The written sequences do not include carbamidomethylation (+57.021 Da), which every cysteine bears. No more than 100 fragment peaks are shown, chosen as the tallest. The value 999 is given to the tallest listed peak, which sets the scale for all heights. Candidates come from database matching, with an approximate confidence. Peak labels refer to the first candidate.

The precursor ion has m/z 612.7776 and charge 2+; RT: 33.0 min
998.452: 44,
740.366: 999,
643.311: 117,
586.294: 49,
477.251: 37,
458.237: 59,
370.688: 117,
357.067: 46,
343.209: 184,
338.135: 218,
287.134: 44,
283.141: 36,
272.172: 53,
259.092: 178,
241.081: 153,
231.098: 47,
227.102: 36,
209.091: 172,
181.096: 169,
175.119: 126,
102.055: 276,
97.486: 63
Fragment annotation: {"102.06": "a1", "175.12": "y1", "209.09": "b2-H2O", "227.10": "b2", "231.10": "int EE-CO", "241.08": "int EE-H2O", "259.09": "int EE", "272.17": "y2", "283.14": "int PGQ", "338.14": "b3-H2O", "343.21": "y3", "370.69": "y7²⁺", "458.24": "y4", "586.29": "y5", "643.31": "y6", "740.37": "y7", "998.45": "y9"}
Peptide call: EPEEPGQDAPR
Match confidence: secure
Molecular formula: C50H77N15O21
Error: -1.0 ppm
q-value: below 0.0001
Protein: APC membrane recruitment protein 2 (AMER2, F7HQM9)
Location: 245-255

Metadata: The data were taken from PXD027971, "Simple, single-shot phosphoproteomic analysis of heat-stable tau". The study's record names Macaca mulatta and Rattus norvegicus. Sample conditions: material: dorsolateral prefrontal cortex; time: 7 years of age; age group: young; extract: heat-stable fraction, total lysate (unenriched). Cleaved with trypsin. Measured on Q Exactive.